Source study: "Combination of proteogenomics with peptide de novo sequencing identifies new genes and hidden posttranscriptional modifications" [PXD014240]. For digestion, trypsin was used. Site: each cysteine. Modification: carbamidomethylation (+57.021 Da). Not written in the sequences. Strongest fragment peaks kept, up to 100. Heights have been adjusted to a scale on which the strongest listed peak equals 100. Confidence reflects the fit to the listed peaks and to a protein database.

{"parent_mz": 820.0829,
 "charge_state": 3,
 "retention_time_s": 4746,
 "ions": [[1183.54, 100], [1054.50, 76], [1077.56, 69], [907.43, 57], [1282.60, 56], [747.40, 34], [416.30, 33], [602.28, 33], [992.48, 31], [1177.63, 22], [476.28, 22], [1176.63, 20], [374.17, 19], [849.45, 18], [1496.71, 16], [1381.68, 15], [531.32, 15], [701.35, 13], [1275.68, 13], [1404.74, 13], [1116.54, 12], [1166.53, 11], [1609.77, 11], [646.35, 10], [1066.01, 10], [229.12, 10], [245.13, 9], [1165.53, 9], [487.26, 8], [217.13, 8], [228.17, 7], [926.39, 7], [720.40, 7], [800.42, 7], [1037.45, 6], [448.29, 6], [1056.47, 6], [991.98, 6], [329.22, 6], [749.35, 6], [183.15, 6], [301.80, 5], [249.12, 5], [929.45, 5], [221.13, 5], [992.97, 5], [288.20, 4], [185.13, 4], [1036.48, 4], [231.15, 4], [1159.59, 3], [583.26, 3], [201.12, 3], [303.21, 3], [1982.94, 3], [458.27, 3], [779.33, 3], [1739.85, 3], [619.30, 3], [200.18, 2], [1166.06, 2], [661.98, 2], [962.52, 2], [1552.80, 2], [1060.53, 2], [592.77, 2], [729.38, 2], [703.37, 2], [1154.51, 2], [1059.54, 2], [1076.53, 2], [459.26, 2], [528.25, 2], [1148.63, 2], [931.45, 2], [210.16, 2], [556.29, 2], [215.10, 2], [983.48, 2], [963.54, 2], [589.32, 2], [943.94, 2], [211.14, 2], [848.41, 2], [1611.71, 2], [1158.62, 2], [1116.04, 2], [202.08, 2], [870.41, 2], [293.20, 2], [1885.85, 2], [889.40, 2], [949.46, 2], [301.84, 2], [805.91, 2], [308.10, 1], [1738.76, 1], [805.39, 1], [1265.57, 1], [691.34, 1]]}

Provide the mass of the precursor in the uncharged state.
The neutral mass is 2457.227 Da, from (m/z − 1.00728) × 3.

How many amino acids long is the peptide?
Number of residues: 20.

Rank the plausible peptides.
KVTFPFELDVVEFCTDDLRK
Estimated probability: 99%
Lower-ranked matches: none

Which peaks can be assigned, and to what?
1183.54 y(9), 1054.50 y(8), 1077.56 b(9), 907.43 y(7), 1282.60 y(10), 747.40 y(6), 416.30 y(3), 602.28 int(PFELD), 1177.63 b(10) iso1, 476.28 b(4), 1176.63 b(10), 374.17 int(PFE), 849.45 b(7), 1496.71 y(12), 1381.68 y(11), 531.32 y(4), 701.35 int(PFELDV), 1275.68 b(11), 1404.74 b(12), 1166.53 y(9)-NH3, 1609.77 y(13), 646.35 y(5), 229.12 int(LD), 245.13 int(FP), 1165.53 y(9)-H2O, 217.13 int(FP-CO), 228.17 b(2), 720.40 b(6), 448.29 a(4), 991.98 y(16)^2, 329.22 b(3), 249.12 int(TF), 221.13 int(TF-CO), 1036.48 y(8)-H2O, 1159.59 b(10)-NH3, 583.26 y(9)-H2O^2, 201.12 int(VT), 303.21 y(2), 1982.94 y(16), 458.27 b(4)-H2O, 200.18 a(2), 962.52 b(8), 1060.53 b(9)-NH3, 729.38 y(6)-H2O, 1059.54 b(9)-H2O, 459.26 b(4)-NH3, 1148.63 a(10), 210.16 b(2)-H2O, 215.10 int(DV), 983.48 y(16)-NH3^2, 211.14 b(2)-NH3, 1158.62 b(10)-H2O, 1116.04 y(18)^2, 308.10 int(FC), 805.39 y(13)^2, 1265.57 y(10)-NH3, 691.34 y(11)^2

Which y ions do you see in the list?
y2, y3, y4, y5, y6, y7, y8, y9, y10, y11, y12, y13, y16 and y18.

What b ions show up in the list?
b2, b3, b4, b6, b7, b8, b9, b10, b11 and b12.

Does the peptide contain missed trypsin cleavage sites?
The number of missed sites is 2: after K1 and R19.

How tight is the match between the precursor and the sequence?
From the calculated m/z, 820.0823, an error of +0.8 ppm follows.